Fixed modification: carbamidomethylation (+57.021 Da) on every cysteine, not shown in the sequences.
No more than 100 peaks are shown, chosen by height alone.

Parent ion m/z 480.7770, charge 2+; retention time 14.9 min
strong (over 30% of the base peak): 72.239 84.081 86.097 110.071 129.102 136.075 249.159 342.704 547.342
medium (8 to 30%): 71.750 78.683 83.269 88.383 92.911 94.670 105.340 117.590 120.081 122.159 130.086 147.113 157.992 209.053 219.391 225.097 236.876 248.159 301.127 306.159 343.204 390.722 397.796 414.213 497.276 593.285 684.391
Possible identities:
#1 IYHSVITK	0.98
Modifications: none; Formula: C45H73N11O12; Calculated monoisotopic mass: 959.5440 Da; Precursor mass error: -4.8 ppm; Share of listed intensity explained: 66%; Taxon: Nitrospira moscoviensis; Precursor neutral mass: 959.539 Da
Annotation: y_1 (147.113) | y_2 (248.159) | y_5 (547.342) | y_6 (684.391) | y_6++ (342.704) | b_3 (414.213) | y_1-H2O (129.102) | y_1-NH3 (130.086) | a_2 (249.159) | int. HS (225.097) | int. YH (301.127) | immonium K-NH3 (84.081) | immonium L/I (86.097) | immonium H (110.071) | immonium Y (136.075) | y_6++ isotope (343.204)

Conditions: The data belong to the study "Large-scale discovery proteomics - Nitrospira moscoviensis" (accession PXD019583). The sample was sourced from Nitrospira moscoviensis. Sample conditions: run type: fraction series; strain: M-1; genome: NZ_CP011801.1; material: cells; medium: NOB mineral salts medium with nitrite; setting: membrane bioreactor, steady state; extract: soluble protein fraction, high pH reversed-phase fractionated; fraction: high pH fraction 4. Proteins were cut into peptides with trypsin. Data acquired on Q Exactive.